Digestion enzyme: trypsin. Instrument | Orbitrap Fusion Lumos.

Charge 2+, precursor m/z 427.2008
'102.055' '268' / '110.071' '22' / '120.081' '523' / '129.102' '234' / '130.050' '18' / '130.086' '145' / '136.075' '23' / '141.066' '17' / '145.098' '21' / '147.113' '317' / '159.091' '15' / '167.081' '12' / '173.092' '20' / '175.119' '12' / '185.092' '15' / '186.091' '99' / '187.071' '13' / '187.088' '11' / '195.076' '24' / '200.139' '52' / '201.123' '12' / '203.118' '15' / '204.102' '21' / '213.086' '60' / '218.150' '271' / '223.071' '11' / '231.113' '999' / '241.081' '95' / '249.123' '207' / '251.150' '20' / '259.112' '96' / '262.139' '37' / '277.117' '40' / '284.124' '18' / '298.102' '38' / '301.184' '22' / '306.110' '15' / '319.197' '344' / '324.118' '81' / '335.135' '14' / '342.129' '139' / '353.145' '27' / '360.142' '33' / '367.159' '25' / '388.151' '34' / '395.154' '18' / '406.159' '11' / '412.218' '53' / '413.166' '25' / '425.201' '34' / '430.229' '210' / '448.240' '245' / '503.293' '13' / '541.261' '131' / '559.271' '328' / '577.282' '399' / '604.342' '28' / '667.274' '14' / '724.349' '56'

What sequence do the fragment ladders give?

The neutral mass is 852.387 Da for the 2+ precursor at m/z 427.2008.

y series (read from the C-terminus; start 19.018, water plus a proton):
y1 147.113: +128.095 = K
y2 218.150: +71.037 = A
y3 319.197: +101.047 = T
y4 448.240: +129.043 = E
y5 577.282: +129.042 = E
y6 724.349: +147.067 = F
Gap between the last y ion and the whole peptide (MH+): 129.05 = E

b series read N-terminus first; origin at a proton (1.007):
b2 277.117: +276.110 = maybe E + F; order not shown
b3 406.159: +129.042 = E

Answer: the peptide is EFEETAK, with calculated mass 852.387 Da.

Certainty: 99%
Peaks accounted for: 147.113 y_1 +K, 218.150 y_2 +A, 319.197 y_3 +T, 448.240 y_4 +E, 577.282 y_5 +E, 724.349 y_6 +F, 277.117 b_2 +EF, 406.159 b_3 +E, 129.102 y_1-H2O, 130.086 y_1-NH3, 200.139 y_2-H2O, 201.123 y_2-NH3, 301.184 y_3-H2O, 430.229 y_4-H2O, 559.271 y_5-H2O, 388.151 b_3-H2O, 102.055 a_1, 249.123 a_2, 145.098 internal-TA-CO, 173.092 internal-TA, 342.129 internal-EET-H2O, 360.142 internal-EET, 120.081 imm F